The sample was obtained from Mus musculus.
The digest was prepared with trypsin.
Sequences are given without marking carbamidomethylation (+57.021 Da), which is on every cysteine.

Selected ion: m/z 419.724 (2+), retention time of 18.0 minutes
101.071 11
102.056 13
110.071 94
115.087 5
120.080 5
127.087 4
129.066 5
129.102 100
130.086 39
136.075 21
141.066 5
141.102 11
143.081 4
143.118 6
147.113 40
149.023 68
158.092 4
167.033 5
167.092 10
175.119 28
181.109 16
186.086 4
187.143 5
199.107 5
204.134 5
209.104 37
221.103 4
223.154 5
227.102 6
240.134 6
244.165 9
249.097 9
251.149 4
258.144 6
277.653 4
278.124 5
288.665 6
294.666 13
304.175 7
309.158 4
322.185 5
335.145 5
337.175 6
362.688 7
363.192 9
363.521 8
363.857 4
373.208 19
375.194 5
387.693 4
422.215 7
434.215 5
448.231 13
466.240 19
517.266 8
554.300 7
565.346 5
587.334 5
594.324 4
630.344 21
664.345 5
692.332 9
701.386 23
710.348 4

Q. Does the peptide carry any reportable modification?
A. No reportable modification.

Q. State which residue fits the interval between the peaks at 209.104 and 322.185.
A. Gap: 113.081 | Match: leucine or isoleucine (L/I) | Residue mass: 113.084

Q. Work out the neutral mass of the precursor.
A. M = (m/z − 1.00728) × 2 = 837.433 Da.

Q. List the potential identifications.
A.
1. HALGSPEK (prob. 99%)

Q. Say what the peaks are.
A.
102.06: imm E
110.07: imm H
129.10: y1-18
130.09: y1-17
147.11: y1
181.11: a2
199.11: int PE-28
209.10: b2
227.10: int PE
258.14: y2-18
304.18: b3-18
322.19: b3
373.21: y3
448.23: b5-18
466.24: b5
517.27: y5
630.34: y6
664.35: a7
692.33: b7
701.39: y7